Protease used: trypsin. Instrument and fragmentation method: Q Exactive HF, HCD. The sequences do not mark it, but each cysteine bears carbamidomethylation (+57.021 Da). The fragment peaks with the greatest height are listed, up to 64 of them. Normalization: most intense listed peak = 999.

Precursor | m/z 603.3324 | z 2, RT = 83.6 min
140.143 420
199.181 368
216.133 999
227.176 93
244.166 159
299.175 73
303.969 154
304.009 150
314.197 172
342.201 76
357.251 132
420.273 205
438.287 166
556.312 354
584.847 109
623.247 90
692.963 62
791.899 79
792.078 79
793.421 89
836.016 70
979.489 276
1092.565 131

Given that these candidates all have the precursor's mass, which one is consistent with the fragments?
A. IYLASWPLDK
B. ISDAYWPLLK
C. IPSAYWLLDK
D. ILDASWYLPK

The answer is D. Counting the matched b and y ions gives 1 for A, 1 for B, 1 for C and 7 for D.

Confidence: confident
Matched peaks: {"y2": 244.166, "y3": 357.251, "y6": 793.421, "y8": 979.489, "y9": 1092.565, "b2": 227.176, "b3": 342.201, "a2": 199.181}